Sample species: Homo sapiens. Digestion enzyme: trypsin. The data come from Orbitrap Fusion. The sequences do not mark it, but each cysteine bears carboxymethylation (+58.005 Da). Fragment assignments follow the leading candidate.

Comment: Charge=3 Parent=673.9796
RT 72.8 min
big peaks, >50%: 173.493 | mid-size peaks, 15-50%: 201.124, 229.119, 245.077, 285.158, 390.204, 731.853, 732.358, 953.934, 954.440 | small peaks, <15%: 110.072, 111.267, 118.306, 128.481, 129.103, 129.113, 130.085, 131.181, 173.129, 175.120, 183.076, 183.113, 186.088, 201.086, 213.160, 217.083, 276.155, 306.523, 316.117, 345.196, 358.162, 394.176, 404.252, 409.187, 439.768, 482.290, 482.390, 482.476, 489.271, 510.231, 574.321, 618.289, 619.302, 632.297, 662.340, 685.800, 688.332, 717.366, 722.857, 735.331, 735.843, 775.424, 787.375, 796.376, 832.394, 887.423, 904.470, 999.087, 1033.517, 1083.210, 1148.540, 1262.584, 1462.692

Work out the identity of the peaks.
y1-18	129.103
y1-17	130.085
a2	201.124
b2	229.119
y2	276.155
internal DEA	316.117
b3	358.162
y3	404.252
y5	662.340
y11^2	688.332
y12-18^2	722.857
y12^2	731.853
y12^2+i	732.358
y6	775.424
y13-18^2	787.375
y13^2	796.376
y7	904.470
y16^2	953.934
y16^2+i	954.440
y8	1033.517
y9	1148.540
y10	1262.584
y12	1462.692

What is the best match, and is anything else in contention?
- IDEAESLNDEELEEKEK, probability 99%

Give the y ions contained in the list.
y2, y3, y5, y6, y7, y8, y9, y10, y11, y12, y13 and y16.

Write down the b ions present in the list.
b2 and b3.

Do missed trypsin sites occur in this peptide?
Total missed: 1 (after K15).

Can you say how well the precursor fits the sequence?
Calculated m/z: 673.9795; error: +0.1 ppm.